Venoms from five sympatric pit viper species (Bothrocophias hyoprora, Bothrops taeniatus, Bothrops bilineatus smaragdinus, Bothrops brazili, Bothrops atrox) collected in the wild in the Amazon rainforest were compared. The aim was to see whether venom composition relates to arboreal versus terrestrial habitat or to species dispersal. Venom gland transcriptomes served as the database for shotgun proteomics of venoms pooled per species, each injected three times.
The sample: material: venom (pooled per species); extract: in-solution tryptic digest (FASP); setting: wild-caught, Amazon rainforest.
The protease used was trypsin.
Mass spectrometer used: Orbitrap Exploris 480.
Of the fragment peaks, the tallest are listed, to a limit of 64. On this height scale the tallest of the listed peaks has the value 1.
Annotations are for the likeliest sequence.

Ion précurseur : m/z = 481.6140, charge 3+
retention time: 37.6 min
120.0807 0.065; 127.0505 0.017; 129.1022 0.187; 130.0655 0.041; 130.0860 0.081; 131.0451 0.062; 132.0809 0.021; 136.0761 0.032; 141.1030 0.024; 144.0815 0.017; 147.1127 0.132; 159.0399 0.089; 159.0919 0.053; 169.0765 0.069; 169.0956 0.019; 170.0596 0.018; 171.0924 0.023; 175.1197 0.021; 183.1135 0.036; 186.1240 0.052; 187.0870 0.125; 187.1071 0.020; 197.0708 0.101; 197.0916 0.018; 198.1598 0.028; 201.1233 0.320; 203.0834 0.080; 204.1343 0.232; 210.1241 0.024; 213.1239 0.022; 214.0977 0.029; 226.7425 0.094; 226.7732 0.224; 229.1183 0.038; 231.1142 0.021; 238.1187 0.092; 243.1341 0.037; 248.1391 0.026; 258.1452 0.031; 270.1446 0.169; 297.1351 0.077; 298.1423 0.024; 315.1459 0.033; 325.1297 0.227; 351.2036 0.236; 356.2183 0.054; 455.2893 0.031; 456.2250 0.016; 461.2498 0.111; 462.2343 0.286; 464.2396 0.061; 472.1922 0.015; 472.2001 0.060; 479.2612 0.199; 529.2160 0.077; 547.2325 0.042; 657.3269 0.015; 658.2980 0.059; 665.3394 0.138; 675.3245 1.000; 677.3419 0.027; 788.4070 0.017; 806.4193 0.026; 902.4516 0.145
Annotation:
y1-H2O	129.1022
y1	147.1127
y1-NH3	130.0860
b3	356.2183
b2	243.1341
b4	455.2893
Best candidate: IELVIVADNVMVK (prob. 0.45)